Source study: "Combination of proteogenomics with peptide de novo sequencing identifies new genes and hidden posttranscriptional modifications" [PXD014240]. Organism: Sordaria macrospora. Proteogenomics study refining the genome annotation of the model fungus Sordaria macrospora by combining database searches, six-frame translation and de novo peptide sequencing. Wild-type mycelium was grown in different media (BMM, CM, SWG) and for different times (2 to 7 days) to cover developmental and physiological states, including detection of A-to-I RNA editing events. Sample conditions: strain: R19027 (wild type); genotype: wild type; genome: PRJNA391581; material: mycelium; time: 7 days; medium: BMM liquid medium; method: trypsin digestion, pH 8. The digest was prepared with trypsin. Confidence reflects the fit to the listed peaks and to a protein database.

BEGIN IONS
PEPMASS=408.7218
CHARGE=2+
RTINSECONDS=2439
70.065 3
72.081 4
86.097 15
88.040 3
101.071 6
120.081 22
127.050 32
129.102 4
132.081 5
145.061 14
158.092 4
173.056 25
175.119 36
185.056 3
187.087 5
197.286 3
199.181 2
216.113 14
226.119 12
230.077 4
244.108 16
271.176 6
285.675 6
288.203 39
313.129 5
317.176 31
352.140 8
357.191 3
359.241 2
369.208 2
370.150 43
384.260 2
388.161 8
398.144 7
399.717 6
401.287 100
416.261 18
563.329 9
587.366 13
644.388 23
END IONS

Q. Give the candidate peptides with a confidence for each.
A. GDGWILR, confident

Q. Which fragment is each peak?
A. 175.119 [y_1], 288.203 [y_2], 401.287 [y_3], 587.366 [y_4], 644.388 [y_5], 173.056 [b_2], 230.077 [b_3], 158.092 [y_1-NH3], 271.176 [y_2-NH3], 384.260 [y_3-NH3], 285.675 [y_4-NH3^2], 398.144 [b_4-H2O], 145.061 [a_2], 399.717 [parent-H2O^2], 216.113 [int. GW-CO], 244.108 [int. GW], 357.191 [int. GWI], 86.097 [imm. L/I], 88.040 [imm. D]